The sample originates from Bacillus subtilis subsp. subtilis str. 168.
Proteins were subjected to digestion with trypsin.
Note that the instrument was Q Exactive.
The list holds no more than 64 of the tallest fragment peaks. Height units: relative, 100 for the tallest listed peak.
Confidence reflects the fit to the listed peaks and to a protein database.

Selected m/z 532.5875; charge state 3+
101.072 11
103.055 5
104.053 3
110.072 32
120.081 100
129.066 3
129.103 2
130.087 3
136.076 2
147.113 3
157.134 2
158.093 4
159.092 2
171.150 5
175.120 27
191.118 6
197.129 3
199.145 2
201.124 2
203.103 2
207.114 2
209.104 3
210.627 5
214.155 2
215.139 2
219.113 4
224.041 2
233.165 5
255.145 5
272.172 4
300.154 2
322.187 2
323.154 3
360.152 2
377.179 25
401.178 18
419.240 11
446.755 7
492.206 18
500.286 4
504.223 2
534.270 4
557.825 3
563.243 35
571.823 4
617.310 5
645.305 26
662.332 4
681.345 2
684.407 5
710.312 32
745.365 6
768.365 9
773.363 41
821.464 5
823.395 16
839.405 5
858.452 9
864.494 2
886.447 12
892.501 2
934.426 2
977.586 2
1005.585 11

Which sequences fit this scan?
REDMLQLFADSDR
ID confidence: 0.99
Could also be: none

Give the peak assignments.
175.120 y1
377.179 y3
492.206 y4
563.243 y5
710.312 y6
823.395 y7
401.178 b3
645.305 b5
323.154 b5 2+
773.363 b6
886.447 b7
158.093 y1-NH3
360.152 y3-NH3
934.426 y8-NH3
617.310 a5
745.365 a6
858.452 a7
191.118 int FA-CO
219.113 int FA
101.072 imm Q
104.053 imm M
120.081 imm F

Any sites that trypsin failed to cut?
Yes: after R1 (1 in all).

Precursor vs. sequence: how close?
Expected m/z 532.5876; deviation -0.2 ppm.

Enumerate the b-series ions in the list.
b3, b5, b6 and b7.

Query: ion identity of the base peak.
At m/z 120.081: imm F, corresponding to the immonium ion of phenylalanine.